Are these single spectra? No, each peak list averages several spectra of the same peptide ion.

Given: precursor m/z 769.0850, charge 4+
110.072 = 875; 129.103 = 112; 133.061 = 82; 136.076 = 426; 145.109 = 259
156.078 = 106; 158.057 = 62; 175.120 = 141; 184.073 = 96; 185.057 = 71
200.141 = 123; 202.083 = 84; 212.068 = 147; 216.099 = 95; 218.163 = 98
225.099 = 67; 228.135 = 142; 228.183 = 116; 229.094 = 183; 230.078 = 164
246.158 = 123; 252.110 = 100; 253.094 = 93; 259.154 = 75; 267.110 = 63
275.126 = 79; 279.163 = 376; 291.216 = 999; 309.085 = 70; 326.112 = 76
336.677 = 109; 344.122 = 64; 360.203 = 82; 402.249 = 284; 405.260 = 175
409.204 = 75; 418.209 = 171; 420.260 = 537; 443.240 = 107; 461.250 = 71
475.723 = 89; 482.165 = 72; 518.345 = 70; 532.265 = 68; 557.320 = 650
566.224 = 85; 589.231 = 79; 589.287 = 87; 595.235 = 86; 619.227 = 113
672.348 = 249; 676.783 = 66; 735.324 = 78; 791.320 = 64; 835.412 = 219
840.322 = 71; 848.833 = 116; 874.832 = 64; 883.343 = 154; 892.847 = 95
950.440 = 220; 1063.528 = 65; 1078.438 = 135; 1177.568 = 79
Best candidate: (+144.10)-TNTC(+57.02)NNNDHHNDDSINLDYDHEK(+144.10)
Confidence: near certain
Other possibilities: none
Explained intensity: 83%; Order not fixed by the main ion series: C4-N5, N6-D8, N11-D12
Identified fragments: 291.216 = y(1), 420.260 = y(2), 557.320 = y(3), 279.163 = y(3)++, 672.348 = y(4), 336.677 = y(4)++, 835.412 = y(5), 418.209 = y(5)++, 950.440 = y(6), 475.723 = y(6)++, 1063.528 = y(7), 532.265 = y(7)++, 1177.568 = y(8), 589.287 = y(8)++, 246.158 = b(1), 360.203 = b(2), 461.250 = b(3), 735.324 = b(5), 1078.438 = b(8), 676.783 = b(10)++, 791.320 = b(12)++, 848.833 = b(13)++, 566.224 = b(13)+++, 595.235 = b(14)+++, 402.249 = y(2)-H2O, 409.204 = y(5)-H2O++, 443.240 = b(3)-H2O, 840.322 = b(13)-NH3++, 883.343 = b(14)-H2O++, 218.163 = a(1), 200.141 = int IN-CO, 202.083 = int ND-CO, 216.099 = int NT, 225.099 = int DH-CO, 228.135 = int IN, 229.094 = int NN, 230.078 = int ND, 252.110 = int HN, 253.094 = int DH, 267.110 = int HE, 275.126 = int HH, 344.122 = int NND, 482.165 = int HNDD, 110.072 = immonium H, 136.076 = immonium Y, 145.109 = cleaved tag

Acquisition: Sample species: Plasmodium falciparum. Fragmentation used: HCD.